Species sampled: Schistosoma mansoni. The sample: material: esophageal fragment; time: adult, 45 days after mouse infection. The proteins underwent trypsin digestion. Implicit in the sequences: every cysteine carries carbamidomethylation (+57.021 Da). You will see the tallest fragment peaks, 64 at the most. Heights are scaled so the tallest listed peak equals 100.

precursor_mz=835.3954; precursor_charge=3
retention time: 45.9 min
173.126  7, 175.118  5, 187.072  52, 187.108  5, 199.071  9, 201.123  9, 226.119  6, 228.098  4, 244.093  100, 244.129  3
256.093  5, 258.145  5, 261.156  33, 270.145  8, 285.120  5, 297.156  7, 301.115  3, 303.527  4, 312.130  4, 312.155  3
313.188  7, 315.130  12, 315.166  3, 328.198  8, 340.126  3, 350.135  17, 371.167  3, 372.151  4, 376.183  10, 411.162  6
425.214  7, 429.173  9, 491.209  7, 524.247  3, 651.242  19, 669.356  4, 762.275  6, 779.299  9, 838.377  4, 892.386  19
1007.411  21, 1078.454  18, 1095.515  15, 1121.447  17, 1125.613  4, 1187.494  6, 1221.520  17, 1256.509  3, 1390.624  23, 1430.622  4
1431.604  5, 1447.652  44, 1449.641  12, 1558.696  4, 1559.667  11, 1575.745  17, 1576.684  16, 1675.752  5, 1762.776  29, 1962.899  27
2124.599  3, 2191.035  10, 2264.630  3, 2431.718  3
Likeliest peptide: DAGAGGLSLSVEGPSKADIQCDDNK [high, 99%]
PTMs: only the fixed ones
Formula: C101H166N30O42S
Monoisotopic mass: 2503.1497 Da
Precursor mass error: +5.9 ppm
Backbone bonds with an ion: 19 of 24
Residues the ladder does not order: D1-A2, S8-L9, P14-K16, N24-K25
Peak annotations:
  244.093 b3
  187.072 b2
  1447.652 y13
  261.156 y2
  1762.776 y16
  1962.899 y18
  1390.624 y12
  1007.411 y8
  892.386 y7
  651.242 y5
  1078.454 y9
  1576.684 y14
  1095.515 y21^2
  315.130 b4
  1559.667 y14-17
  376.183 y3
  201.123 internal-LS
  429.173 b6
  779.299 y6
  491.209 y4
  313.188 internal-PSK
  762.275 y6-17
  411.162 b6-18
  258.145 internal-GLS
  1675.752 y15
  187.108 internal-SV
  1430.622 y13-17
  372.151 b5
  1558.696 y14-18
  838.377 y15^2
  244.129 y2-17
  524.247 b7-18
  315.166 internal-KAD